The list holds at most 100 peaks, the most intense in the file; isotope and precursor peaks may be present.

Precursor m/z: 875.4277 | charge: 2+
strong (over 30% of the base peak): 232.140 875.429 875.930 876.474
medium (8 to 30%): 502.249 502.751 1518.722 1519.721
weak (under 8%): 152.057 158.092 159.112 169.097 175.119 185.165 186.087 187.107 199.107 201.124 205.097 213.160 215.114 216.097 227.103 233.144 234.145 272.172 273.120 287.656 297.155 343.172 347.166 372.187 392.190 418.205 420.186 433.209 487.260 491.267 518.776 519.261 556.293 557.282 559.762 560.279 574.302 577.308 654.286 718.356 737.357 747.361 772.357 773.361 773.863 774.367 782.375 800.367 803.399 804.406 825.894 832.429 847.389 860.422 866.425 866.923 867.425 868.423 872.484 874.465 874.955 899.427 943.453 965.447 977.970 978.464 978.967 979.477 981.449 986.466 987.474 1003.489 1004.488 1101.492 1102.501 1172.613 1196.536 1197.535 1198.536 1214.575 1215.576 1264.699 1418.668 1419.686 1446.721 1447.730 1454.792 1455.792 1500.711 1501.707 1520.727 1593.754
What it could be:
#1 VSQGFIDSVQDRADGR | 99%
PTMs: none; Molecular formula: C72H116N24O27; Monoisotopic mass: 1748.8442 Da; Mass error: -1.9 ppm; Share of listed intensity explained: 76%; Species: Ruegeria pomeroyi
Annotated peaks: 875.930 is precursor^2+ isotope, 875.429 is precursor^2+, 232.140 is y2, 502.249 is y9^2+, 1518.722 is b14, 1519.721 is b14 isotope, 502.751 is y9^2+ isotope, 866.425 is precursor-H2O^2+, 574.302 is y5, 866.923 is precursor-H2O^2+ isotope, 175.119 is y1, 867.425 is precursor-H2O^2+ 2nd isotope, 1003.489 is y9, 1101.492 is y10-NH3, 1214.575 is y11-NH3, 418.205 is y4, 556.293 is y5-H2O, 233.144 is y2 isotope, 1520.727 is b14 2nd isotope, 986.466 is y9-NH3, 1102.501 is y10-NH3 isotope, 158.092 is y1-NH3, 557.282 is y5-NH3, 825.894 is y15^2+, 215.114 is y2-NH3, 747.361 is b7, 216.097 is int SQ, 1418.668 is y13-NH3, 800.367 is y7-NH3, 1004.488 is y9 isotope, 187.107 is b2, 169.097 is b2-H2O, 297.155 is b3-H2O, 205.097 is int GF, 519.261 is b5, 1215.576 is y11-NH3 isotope, 273.120 is int SQG, 159.112 is a2, 343.172 is int DRA, 347.166 is y3, 433.209 is int GFID, 782.375 is y14^2+, 899.427 is y8-NH3, 420.186 is int SQGF, 718.356 is y13^2+, 186.087 is int QG, 372.187 is b4, 1500.711 is b14-H2O, 987.474 is y9-NH3 isotope, 559.762 is y10^2+, 1501.707 is b14-H2O isotope

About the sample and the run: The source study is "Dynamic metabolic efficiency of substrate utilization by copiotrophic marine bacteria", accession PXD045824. Organisms in this study: Alteromonas macleodii and Ruegeria pomeroyi DSS-3. The sample: strain: DSS-3; material: cells; medium: glucose + acetate. The digesting enzyme was trypsin. Analysis was carried out on Orbitrap Fusion.